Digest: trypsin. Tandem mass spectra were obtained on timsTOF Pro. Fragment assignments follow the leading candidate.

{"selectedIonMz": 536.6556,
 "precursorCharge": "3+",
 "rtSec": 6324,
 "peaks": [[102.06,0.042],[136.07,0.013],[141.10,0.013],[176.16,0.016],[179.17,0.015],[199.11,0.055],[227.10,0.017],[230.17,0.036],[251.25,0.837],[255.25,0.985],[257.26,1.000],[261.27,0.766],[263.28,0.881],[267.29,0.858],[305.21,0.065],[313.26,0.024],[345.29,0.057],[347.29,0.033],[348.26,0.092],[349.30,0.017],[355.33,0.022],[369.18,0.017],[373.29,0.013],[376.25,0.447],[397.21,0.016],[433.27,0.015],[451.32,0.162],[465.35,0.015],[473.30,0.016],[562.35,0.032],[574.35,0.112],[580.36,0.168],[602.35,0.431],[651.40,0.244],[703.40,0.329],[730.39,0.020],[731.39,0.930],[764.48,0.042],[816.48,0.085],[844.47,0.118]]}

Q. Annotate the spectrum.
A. 451.32 = y1; 580.36 = y2; 651.40 = y3; 764.48 = y4; 376.25 = b1; 473.30 = b2; 602.35 = b3; 731.39 = b4; 844.47 = b5; 562.35 = y2-H2O; 348.26 = a1; 574.35 = a3; 703.40 = a4; 816.48 = a5; 102.06 = immonium E; 305.21 = intact tag

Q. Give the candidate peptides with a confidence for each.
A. [TMTpro]-APEEILAEK[TMTpro], very strong

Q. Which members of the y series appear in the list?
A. y1, y2, y3 and y4.